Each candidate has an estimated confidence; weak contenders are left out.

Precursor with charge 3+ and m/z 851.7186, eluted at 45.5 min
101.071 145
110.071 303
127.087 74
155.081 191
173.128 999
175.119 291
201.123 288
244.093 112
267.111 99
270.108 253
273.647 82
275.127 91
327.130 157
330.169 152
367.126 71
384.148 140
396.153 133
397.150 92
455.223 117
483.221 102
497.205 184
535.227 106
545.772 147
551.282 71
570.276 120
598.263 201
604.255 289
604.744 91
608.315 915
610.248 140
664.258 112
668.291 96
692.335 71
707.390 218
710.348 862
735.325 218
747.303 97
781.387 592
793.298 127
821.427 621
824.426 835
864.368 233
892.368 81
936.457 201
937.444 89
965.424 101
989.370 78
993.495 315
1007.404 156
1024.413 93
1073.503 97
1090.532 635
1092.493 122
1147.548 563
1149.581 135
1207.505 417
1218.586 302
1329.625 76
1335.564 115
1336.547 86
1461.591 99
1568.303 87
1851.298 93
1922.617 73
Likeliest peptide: unidentified
Measured neutral mass: 2552.134 Da

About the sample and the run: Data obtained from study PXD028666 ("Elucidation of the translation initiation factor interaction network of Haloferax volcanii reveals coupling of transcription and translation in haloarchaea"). Taxon: Haloferax volcanii. The study maps the protein-protein interaction network of archaeal translation initiation factors and RNA polymerase subunits in Haloferax volcanii. N-terminally His6-tagged baits were overproduced in deletion or wild-type strains, affinity isolated under high salt, and co-isolated proteins identified by LC-MS/MS, with DHFR-overproducing and empty-vector strains as negative controls, in three biological replicates. The sample: material: cytoplasmic extract, nickel affinity eluate; extract: His6-tag co-affinity isolation, tryptic digest. Digestion of the proteins employed trypsin. The spectra come from LTQ Orbitrap Velos, and fragmentation was by HCD.